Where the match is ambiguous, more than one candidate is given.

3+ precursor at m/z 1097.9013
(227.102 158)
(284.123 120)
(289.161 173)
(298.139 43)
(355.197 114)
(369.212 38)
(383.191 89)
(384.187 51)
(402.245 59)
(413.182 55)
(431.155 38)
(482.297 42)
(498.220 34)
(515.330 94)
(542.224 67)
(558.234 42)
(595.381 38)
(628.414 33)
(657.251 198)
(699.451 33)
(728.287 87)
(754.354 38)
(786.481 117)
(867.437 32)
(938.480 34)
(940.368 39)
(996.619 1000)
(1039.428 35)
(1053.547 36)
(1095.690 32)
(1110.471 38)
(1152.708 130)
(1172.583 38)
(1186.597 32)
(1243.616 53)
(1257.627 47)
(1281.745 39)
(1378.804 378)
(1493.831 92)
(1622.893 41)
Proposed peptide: FTAPASQC(pam)PVIAPEWEDPEGVPISAILIGGR - 60%
Peak assignments:
227.102	PE internal
284.123	PEG internal
289.161	y3
298.139	APE internal
369.212	PISA internal
383.191	PEGV internal
384.187	PASQ internal
402.245	y4
413.182	PEW internal
431.155	WED internal
482.297	PISAI internal
515.330	y5
542.224	PEWE internal
558.234	PASQC(pam) internal
595.381	PISAIL internal
628.414	y6
657.251	PEWED internal
699.451	y7
786.481	y8
996.619	y10
1053.547	y20²⁺
1095.690	y11
1152.708	y12
1186.597	b11
1257.627	b12
1281.745	y13
1378.804	y14
1493.831	y15

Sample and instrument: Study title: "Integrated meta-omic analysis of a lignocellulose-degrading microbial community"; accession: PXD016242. The sample: organism: SEM1b microbial consortium (Ruminiclostridium thermocellum, Coprothermobacter proteolyticus, Methanothermobacter thermautotrophicus and others); material: cells from culture; medium: spruce cellulose medium; time: 13 h. Peptides were generated by digestion with trypsin. Instrument: Q Exactive, HCD.